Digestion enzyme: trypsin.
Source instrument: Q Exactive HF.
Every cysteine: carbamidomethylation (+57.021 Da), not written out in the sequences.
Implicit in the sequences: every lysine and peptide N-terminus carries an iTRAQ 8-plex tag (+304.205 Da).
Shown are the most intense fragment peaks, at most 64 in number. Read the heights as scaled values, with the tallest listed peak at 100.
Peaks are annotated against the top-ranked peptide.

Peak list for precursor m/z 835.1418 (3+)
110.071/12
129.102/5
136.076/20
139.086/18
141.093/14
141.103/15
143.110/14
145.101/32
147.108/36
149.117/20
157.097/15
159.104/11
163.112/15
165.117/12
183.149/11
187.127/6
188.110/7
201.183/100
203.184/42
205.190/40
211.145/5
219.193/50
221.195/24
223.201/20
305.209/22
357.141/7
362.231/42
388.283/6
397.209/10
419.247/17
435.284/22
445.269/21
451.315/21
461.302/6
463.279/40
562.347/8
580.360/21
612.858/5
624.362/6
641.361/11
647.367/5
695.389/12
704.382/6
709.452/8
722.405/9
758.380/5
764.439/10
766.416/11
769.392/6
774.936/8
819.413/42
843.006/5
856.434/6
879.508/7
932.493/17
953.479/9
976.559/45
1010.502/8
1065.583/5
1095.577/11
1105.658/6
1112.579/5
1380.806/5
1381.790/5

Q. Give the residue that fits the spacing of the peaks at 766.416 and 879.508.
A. Between the peaks lies a gap of 113.092, matching leucine or isoleucine (L/I), for which the residue mass is 113.084.

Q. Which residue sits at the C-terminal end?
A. Lysine, symbol K.

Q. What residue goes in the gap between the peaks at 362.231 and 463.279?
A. Measured gap 101.048 versus residue mass 101.048: a match to threonine (T).

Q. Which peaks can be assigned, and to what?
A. 136.08 Imm-Y | 305.21 intact tag | 357.14 internal-PSGN[Deamidated] | 362.23 b1 | 397.21 internal-PLAD | 435.28 a2 | 445.27 b2-H2O | 451.32 y1 | 463.28 b2 | 562.35 y2-H2O | 580.36 y2 | 647.37 b4 | 695.39 y3 | 704.38 b5 | 709.45 internal-LYK | 764.44 b9^2 | 766.42 y4 | 819.41 b6 | 843.01 y9^2 | 879.51 y5 | 932.49 b7 | 976.56 y6 | 1095.58 b8

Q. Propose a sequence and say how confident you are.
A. GTPSGN[Deamidated]LYKPLADEK
Reliability: very strong
Next best: n/a